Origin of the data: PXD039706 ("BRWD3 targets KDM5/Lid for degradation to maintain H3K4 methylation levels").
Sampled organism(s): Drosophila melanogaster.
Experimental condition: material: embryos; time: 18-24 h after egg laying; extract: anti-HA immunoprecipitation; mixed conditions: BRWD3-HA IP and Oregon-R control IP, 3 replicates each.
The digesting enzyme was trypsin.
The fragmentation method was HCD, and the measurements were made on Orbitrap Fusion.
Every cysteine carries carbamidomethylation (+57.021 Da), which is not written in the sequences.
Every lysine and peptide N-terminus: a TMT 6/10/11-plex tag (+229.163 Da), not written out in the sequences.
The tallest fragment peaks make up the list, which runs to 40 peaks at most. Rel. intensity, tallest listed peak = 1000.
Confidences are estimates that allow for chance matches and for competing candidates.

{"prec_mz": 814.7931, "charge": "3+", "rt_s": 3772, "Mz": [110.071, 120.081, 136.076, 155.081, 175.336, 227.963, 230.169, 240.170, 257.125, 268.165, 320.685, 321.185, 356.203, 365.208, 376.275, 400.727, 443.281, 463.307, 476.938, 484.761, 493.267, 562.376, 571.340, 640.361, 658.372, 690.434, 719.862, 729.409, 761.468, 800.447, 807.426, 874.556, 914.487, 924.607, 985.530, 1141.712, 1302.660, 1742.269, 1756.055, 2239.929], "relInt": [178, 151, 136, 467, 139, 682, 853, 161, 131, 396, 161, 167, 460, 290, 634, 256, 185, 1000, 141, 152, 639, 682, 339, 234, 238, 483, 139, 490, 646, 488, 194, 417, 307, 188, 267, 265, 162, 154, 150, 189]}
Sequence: AAAQSAANATTNPGILAQVSK
Match confidence: confident
Formula: C99[13C]8H182N28[15N]2O34 | Calculated mass: 2441.3644 Da | Mass error: -2.8 ppm | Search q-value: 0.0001 | Protein's organism: Drosophila melanogaster | Order taken from the database: A1-A3, T10-N12, P13-I15
Fragment assignments: 155.081 is internal PG; 230.169 is tag ion; 257.125 is internal AAN; 268.165 is internal PGI; 376.275 is y1; 443.281 is b3; 463.307 is y2; 562.376 is y3; 571.340 is b4; 640.361 is b5-H2O; 658.372 is b5; 690.434 is y4; 729.409 is b6; 761.468 is y5; 800.447 is b7; 874.556 is y6; 914.487 is b8; 985.530 is b9; 1141.712 is y9